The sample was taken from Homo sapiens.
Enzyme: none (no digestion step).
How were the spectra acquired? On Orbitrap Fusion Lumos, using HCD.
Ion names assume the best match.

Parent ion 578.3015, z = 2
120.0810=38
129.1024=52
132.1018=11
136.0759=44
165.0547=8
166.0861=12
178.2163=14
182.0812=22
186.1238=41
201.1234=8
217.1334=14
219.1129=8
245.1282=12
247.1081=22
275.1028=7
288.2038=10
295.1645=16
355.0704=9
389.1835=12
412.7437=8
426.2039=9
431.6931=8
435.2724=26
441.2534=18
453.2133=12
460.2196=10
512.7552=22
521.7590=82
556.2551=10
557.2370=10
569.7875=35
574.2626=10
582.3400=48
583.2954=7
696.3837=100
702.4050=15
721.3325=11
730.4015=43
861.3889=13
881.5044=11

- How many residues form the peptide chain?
  The peptide is 9 residues long.

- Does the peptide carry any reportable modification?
  Yes - cyclisation to pyroglutamate on the N-terminus.

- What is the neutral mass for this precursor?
  By the relation M = (m/z − 1.00728) × 2, M is 1154.588 Da.

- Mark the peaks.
  120.0810 [imm F] | 132.1018 [y(1)] | 136.0759 [imm Y] | 186.1238 [internal GK] | 247.1081 [a(2)] | 275.1028 [b(2)] | 288.2038 [y(2)] | 412.7437 [y(6) 2+] | 435.2724 [y(3)] | 441.2534 [y(7) 2+] | 460.2196 [b(4)] | 512.7552 [b(8) 2+] | 556.2551 [b(5)-H2O] | 557.2370 [b(5)-NH3] | 569.7875 [prec-NH3 2+] | 574.2626 [b(5)] | 582.3400 [y(4)] | 696.3837 [y(5)] | 721.3325 [b(6)] | 881.5044 [y(7)]

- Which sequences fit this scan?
  [Gln->pyro-Glu]-QYGKNFFRI
ID confidence: very high

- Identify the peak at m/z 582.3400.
  The ion at m/z 582.3400 is y(4), corresponding to the last 4 residues (FFRI), charge 1+.

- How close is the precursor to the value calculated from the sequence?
  Calculated m/z: 578.3009; error: +1.0 ppm.

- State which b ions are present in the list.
  b2, b4, b5, b6 and b8.

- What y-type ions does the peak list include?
  y1, y2, y3, y4, y5, y6 and y7.